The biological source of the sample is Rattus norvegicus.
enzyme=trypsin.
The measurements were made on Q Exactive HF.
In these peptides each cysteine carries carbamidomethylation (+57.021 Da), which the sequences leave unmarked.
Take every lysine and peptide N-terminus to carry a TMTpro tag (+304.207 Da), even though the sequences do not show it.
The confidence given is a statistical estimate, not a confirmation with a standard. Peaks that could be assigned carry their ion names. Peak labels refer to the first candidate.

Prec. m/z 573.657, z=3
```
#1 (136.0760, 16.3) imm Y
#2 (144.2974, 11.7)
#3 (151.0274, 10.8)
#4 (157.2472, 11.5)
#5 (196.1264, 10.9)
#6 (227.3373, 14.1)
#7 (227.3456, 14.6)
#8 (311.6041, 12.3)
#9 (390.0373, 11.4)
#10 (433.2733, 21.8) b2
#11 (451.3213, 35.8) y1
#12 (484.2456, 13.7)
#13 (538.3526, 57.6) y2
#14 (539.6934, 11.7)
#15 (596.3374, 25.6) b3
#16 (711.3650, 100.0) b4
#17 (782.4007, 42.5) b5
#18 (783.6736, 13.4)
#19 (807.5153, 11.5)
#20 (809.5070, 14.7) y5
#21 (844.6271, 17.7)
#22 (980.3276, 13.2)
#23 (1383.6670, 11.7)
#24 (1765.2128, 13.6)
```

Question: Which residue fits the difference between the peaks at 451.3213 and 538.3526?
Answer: The match is serine (S): gap 87.0313, residue mass 87.0320.

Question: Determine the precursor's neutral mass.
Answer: Subtract 1.00728 from the m/z and multiply the result by 3: 1717.949 Da.

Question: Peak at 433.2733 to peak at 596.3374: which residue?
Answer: The interval measures 163.0641 and matches tyrosine (Y), residue mass 163.0633.

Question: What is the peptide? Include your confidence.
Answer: GAYDAQGTLSK
Est. probability: 99%

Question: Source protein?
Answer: Myelin basic protein (Mbp, P02688), residues 167 to 177.

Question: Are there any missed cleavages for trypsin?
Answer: Missed cleavages: none.

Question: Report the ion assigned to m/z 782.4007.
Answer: m/z 782.4007, ion b5, the first 5 residues (GAYDA), charge 1+.